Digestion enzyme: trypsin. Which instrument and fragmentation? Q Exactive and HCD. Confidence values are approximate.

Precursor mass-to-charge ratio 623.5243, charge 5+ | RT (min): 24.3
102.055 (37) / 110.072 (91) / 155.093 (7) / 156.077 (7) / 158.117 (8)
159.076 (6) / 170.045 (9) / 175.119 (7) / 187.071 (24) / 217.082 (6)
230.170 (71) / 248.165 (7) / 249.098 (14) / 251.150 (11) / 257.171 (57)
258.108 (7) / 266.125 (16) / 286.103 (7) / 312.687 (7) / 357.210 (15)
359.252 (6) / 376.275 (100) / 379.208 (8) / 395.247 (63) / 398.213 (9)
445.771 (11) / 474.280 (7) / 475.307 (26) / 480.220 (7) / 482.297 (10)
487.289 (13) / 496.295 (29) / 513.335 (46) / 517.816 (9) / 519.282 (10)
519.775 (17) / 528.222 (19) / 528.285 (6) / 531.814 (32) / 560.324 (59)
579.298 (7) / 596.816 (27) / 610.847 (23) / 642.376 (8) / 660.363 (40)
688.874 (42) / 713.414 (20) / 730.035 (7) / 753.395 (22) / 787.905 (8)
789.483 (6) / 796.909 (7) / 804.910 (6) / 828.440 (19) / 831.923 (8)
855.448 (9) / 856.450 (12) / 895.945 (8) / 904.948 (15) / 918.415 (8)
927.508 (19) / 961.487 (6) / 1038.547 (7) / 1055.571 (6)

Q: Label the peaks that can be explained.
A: imm. E = 102.055, imm. H = 110.072, internal-GE-CO = 159.076, internal-GE = 187.071, internal-DT = 217.082, cleaved tag = 230.170, internal-LH = 251.150, y2²⁺ = 257.171, internal-AGE = 258.108, internal-HQ = 266.125, y3-H2O²⁺ = 312.687, y4²⁺ = 357.210, y1-NH3 = 359.252, y1 = 376.275, internal-LHQ = 379.208, b3²⁺ = 395.247, y8³⁺ = 398.213, b4²⁺ = 445.771, internal-HQVD = 480.220, b5-H2O²⁺ = 487.289, b5²⁺ = 496.295, y2 = 513.335, y7-H2O²⁺ = 519.282, y7-NH3²⁺ = 519.775, y7²⁺ = 528.285, b6²⁺ = 531.814, b7²⁺ = 560.324, y8²⁺ = 596.816, y3 = 642.376, b9²⁺ = 660.363, b10²⁺ = 688.874, y4 = 713.414, b11²⁺ = 753.395, b12-H2O²⁺ = 787.905, b3 = 789.483, b12²⁺ = 796.909, y12²⁺ = 804.910, y5 = 828.440, b14-H2O²⁺ = 895.945, b14²⁺ = 904.948, y6 = 927.508, b15²⁺ = 961.487, y7-NH3 = 1038.547, y7 = 1055.571

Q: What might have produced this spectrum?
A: (tmt)-K(tmt)SDTTAGEAGESSELHQVDAEHK(tmt) (prob. 0.99)

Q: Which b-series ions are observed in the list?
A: b3, b4, b5, b6, b7, b9, b10, b11, b12, b14 and b15.

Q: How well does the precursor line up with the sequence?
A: Compared with the calculated m/z (623.5249), the error amounts to -1.0 ppm.

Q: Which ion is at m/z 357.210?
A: The ion y4²⁺ accounts for m/z 357.210: the last 4 residues (AEHK), charge 2+.

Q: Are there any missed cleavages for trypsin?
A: 1 altogether: after K1.